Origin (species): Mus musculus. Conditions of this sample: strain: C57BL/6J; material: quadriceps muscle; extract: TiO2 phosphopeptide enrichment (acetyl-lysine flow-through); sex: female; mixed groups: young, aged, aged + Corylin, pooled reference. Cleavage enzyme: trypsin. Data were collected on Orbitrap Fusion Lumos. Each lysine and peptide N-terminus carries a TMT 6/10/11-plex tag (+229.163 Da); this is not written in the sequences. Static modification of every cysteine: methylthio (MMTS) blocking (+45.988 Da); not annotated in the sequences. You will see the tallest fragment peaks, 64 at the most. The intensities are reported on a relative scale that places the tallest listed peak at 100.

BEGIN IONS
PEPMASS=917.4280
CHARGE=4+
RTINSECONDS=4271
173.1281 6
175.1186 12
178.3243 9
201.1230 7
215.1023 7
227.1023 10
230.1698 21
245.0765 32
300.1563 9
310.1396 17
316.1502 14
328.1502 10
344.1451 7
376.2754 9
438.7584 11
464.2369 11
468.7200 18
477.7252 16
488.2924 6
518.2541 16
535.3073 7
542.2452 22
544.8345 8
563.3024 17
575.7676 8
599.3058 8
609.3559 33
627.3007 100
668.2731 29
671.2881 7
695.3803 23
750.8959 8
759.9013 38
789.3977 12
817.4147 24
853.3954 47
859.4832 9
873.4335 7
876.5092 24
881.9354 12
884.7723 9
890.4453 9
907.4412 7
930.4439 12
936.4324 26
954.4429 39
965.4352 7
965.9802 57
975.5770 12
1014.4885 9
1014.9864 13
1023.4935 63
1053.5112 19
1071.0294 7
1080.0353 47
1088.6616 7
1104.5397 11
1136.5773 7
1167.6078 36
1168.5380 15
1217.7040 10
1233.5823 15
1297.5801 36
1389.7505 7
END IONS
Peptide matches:
* M(+15.99)SYPETVDEILDVS(+79.97)EDEGDELVGSKAER, secure
Elemental formula: C146[13C]8H247N34[15N]2O62PS
Calculated monoisotopic mass: 3665.6949 Da
Bond coverage: 17 of 27
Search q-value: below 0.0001
Species: Mus musculus
Order taken from the database: M1-S2, P4-E5, I10-V13, G18-D19, G23-E27
Identified fragments:
- 173.1281: int TV-CO
- 175.1186: y1
- 201.1230: int TV
- 215.1023: int VD
- 227.1023: int PE
- 230.1698: intact tag
- 245.0765: int DE
- 310.1396: int PET-H2O
- 316.1502: int TVD
- 328.1502: int PET
- 344.1451: int VDE
- 438.7584: y6++
- 464.2369: b2
- 488.2924: y7++
- 542.2452: int PETVD
- 544.8345: y8++
- 563.3024: b3-CH4SO
- 599.3058: a3
- 609.3559: y9++
- 627.3007: b3
- 671.2881: int PETVDE
- 695.3803: y11++
- 750.8959: y12-H2O++
- 759.9013: y12++
- 789.3977: b5-CH4SO
- 817.4147: y13++
- 853.3954: b5
- 859.4832: y6-NH3
- 876.5092: y6
- 881.9354: y14++
- 890.4453: b6-CH4SO
- 936.4324: b6-H2O
- 954.4429: b6
- 965.4352: y15++
- 965.9802: y16-H3PO4++
- 975.5770: y7
- 1023.4935: y17-H3PO4++
- 1053.5112: b7
- 1080.0353: y18-H3PO4++
- 1088.6616: y8
- 1104.5397: b8-CH4SO
- 1136.5773: y19-H3PO4++
- 1168.5380: b8
- 1217.7040: y9
- 1233.5823: b9-CH4SO
- 1297.5801: b9
- 1389.7505: y11